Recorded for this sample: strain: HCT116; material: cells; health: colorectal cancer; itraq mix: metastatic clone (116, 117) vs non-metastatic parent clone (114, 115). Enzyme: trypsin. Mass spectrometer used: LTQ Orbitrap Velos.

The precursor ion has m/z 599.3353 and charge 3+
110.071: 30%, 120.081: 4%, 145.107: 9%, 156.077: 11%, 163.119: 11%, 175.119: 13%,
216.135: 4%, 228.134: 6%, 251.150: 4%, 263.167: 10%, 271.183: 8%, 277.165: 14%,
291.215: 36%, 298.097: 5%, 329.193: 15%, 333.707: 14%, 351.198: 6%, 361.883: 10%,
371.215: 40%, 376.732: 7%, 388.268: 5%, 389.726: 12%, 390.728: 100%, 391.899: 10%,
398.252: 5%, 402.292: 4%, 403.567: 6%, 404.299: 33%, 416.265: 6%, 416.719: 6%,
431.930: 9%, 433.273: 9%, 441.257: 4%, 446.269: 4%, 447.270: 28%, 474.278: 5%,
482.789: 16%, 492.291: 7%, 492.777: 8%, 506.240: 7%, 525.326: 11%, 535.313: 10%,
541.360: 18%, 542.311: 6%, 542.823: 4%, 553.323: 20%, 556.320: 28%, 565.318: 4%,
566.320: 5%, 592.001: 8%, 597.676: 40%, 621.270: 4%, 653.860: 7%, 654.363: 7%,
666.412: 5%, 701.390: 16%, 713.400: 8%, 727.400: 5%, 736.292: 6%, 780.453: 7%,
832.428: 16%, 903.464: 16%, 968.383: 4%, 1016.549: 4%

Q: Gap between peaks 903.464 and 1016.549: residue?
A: It works out to 113.085, which fits leucine or isoleucine (L/I) (residue mass 113.084).

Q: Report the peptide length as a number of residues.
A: Length: 13 residues.

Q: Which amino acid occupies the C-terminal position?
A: That is lysine (K).

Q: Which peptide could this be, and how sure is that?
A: (itraq4)-LASHLNLAMC(cam)HLK(itraq4)
Match confidence: 99%

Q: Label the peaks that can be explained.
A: immonium H (110.071), tag ion (145.107), internal LN (228.134), internal HL (251.150), y3²⁺ (271.183), b4²⁺ (277.165), y1 (291.215), internal C(cam)H (298.097), b5²⁺ (333.707), y4²⁺ (351.198), a3 (388.268), b6²⁺ (390.728), b3-H2O (398.252), y2 (404.299), b3 (416.265), y5²⁺ (416.719), b7²⁺ (447.270), b8-NH3²⁺ (474.278), b8²⁺ (482.789), a4 (525.326), b4-H2O (535.313), y3 (541.360), b4 (553.323), b5 (666.412), y4 (701.390), b6 (780.453), y5 (832.428), y6 (903.464), y7 (1016.549)

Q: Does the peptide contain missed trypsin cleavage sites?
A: Count: 0.